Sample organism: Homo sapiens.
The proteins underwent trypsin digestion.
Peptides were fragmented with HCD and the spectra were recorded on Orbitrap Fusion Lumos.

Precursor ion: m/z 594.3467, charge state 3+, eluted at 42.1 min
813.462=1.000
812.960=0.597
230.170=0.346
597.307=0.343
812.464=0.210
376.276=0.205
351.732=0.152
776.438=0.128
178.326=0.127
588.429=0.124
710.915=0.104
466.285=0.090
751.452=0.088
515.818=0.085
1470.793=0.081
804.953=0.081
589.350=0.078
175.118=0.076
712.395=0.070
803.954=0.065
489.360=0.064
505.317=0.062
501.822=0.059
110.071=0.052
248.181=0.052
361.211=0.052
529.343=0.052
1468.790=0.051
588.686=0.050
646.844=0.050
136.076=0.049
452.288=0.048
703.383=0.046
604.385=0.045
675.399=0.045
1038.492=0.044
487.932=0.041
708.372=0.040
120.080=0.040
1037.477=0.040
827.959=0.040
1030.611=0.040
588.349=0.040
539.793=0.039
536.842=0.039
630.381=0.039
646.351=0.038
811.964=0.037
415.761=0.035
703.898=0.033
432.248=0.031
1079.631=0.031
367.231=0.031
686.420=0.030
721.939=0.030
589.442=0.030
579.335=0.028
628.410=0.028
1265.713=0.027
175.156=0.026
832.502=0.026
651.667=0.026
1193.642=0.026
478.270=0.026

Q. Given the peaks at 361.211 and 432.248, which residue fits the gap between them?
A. For a gap of 71.037, the match is alanine (A), with residue mass 71.037.

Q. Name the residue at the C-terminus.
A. K (lysine).

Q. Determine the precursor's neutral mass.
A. Computed: 1780.018 Da. Method: (m/z − 1.00728) × 3.

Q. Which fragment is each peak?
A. 230.170 [cleaved tag] | 361.211 [b1] | 376.276 [y1] | 432.248 [b2] | 489.360 [y2] | 539.793 [b5++] | 588.349 [precursor-H2O+++] | 588.429 [y3] | 588.686 [precursor-H2O+++ isotope] | 597.307 [b6++] | 646.844 [b7++] | 675.399 [y7++] | 703.383 [b8++] | 710.915 [y8++] | 832.502 [y5]

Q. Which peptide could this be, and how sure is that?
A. [TMT6plex]-MAC[Carbamidomethyl]K[TMT6plex]EDVLK[TMT6plex]
Reliability: confident
Alternative assignments: nothing close

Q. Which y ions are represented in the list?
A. y1, y2, y3, y5, y7 and y8.

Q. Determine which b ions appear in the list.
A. b1, b2, b5, b6, b7 and b8.

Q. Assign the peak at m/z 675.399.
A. At m/z 675.399 the ion is y7++, which denotes the last 7 residues (CKEDVLK), charge 2+.